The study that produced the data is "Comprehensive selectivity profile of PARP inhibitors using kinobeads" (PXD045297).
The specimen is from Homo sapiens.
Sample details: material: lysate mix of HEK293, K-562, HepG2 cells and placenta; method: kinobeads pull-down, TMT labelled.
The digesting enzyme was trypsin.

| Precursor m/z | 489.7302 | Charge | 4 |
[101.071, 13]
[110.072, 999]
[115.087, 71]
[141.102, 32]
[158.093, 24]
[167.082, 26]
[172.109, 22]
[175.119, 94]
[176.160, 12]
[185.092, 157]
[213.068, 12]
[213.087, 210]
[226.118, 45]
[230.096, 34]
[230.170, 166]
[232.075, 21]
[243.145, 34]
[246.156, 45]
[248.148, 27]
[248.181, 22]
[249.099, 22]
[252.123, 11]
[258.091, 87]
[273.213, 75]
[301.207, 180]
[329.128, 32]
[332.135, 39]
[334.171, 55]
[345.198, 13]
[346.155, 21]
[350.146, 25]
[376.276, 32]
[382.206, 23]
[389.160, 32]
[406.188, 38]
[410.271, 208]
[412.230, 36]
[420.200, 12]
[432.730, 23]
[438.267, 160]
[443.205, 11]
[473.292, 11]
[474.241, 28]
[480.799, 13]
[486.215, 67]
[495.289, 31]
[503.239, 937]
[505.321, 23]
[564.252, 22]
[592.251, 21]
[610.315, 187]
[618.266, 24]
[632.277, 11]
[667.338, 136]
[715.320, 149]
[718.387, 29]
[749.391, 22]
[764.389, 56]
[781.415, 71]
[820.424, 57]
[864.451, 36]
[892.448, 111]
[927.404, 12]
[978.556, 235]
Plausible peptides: {"(+229.16)-AHGDGPQHPDPDPC(+57.02)AR": "99%"}
PTMs: a TMT 6/10/11-plex tag on the N-terminus and carbamidomethylation on C14 | Mass error: +0.5 ppm | Bond coverage: 14 of 15 | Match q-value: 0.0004 | Taxon: Homo sapiens | Order not fixed by the main ion series: P9-D10
Fragment annotation: 101.071 = immonium Q; 110.072 = immonium H; 158.093 = y1-NH3; 175.119 = y1; 185.092 = internal PD-CO; 213.087 = internal PD; 226.118 = internal PQ; 230.096 = internal PC(+57.02)-CO; 230.170 = whole tag; 232.075 = internal C(+57.02)A; 246.156 = y2; 248.148 = b3(2+); 252.123 = y4(2+); 258.091 = internal PC(+57.02); 273.213 = a1; 301.207 = b1; 329.128 = internal PC(+57.02)A; 334.171 = b5(2+); 350.146 = internal HPD; 389.160 = y3-NH3; 406.188 = y3; 410.271 = a2; 420.200 = internal GPQH; 438.267 = b2; 486.215 = y4-NH3; 495.289 = b3; 503.239 = y4; 610.315 = b4; 618.266 = y5; 667.338 = b5; 715.320 = y6; 764.389 = b6; 864.451 = a7; 892.448 = b7; 927.404 = y8